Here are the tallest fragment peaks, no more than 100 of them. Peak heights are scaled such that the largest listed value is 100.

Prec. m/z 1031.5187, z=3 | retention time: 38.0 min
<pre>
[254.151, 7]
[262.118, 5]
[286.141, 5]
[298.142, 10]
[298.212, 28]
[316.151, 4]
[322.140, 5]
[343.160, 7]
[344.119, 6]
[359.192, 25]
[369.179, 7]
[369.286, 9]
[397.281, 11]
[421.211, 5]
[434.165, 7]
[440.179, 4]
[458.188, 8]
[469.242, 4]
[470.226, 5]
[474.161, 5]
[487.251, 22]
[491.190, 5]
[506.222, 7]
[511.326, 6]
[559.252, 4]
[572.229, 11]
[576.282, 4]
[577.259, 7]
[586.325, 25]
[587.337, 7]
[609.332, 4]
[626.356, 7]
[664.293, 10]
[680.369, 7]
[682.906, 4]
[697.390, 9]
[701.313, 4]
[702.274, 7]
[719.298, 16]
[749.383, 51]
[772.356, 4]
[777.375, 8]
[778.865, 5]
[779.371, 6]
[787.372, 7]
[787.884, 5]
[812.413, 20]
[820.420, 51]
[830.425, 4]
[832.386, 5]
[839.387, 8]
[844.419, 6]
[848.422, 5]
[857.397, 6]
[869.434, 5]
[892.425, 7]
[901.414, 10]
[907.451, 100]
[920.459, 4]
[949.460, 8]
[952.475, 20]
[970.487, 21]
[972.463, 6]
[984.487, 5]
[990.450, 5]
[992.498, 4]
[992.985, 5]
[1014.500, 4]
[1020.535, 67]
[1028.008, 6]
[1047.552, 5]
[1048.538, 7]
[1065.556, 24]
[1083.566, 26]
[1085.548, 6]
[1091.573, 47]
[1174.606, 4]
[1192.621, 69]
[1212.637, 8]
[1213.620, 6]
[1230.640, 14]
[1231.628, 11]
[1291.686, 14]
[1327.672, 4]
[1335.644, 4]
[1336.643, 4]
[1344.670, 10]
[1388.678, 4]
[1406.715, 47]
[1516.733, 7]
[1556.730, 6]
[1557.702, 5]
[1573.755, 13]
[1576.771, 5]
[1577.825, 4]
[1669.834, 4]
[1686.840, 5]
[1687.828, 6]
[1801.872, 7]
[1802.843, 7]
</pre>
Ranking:
1) LLAVNDADGTIFNGDGIDVTALSAYVQDPK - 0.99
PTMs: none
Formula: C136H214N34O48
Calculated monoisotopic mass: 3091.5350 Da
Error: -0.2 ppm
Share of listed intensity explained: 73%
Backbone bonds with an ion: 24 of 29
Taxon: Myxococcus xanthus
Observed mass: 3091.534 Da
Stretches of unproven order: L1-A3, G14-D15, D28-K30
Identified fragments: 907.451 = y(8)+, 1192.621 = y(11)+, 1020.535 = y(9)+, 749.383 = y(6)+, 820.420 = y(7)+, 1406.715 = y(13)+, 1091.573 = y(10)+, 298.212 = b(3)+, 1083.566 = b(11)+, 359.192 = y(3)+, 586.325 = y(5)+, 1065.556 = b(11)-H2O+, 487.251 = y(4)+, 970.487 = b(10)+, 952.475 = b(10)-H2O+, 812.413 = b(8)+, 1291.686 = y(12)+, 1230.640 = b(12)+, 1573.755 = b(16)+, 397.281 = b(4)+, 1344.670 = b(13)+, 298.142 = int(DVT-H2O), 697.390 = b(7)+, 369.286 = a(4)+, 1212.637 = b(12)-H2O+, 1801.872 = b(18)+, 506.222 = int(YVQD), 626.356 = b(6)+, 434.165 = int(FNGD), 343.160 = int(VQD), 1516.733 = b(15)+, 680.369 = b(7)-NH3+, 1556.730 = b(16)-NH3+, 1213.620 = b(12)-NH3+, 344.119 = int(NGDG), 511.326 = b(5)+, 286.141 = int(DGI), 1686.840 = b(17)+, 470.226 = y(4)-NH3+, 262.118 = int(FN), 869.434 = b(9)+, 322.140 = int(SAY), 421.211 = int(SAYV), 609.332 = b(6)-NH3+, 1174.606 = y(11)-H2O+, 316.151 = int(DVT), 469.242 = y(4)-H2O+

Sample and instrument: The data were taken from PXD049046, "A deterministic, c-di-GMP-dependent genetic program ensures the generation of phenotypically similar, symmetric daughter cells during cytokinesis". The material is from Myxococcus xanthus. Sample details: material: cells; treatment: biotin 100 µM and cephalexin 35 µg/ml; time: 4 h; medium: 1% CTT liquid medium; extract: streptavidin enrichment of biotinylated proteins, on-bead tryptic digest. Enzymatic digestion was performed using trypsin. Peptides were fragmented with HCD and the spectra were recorded on Orbitrap Exploris 480.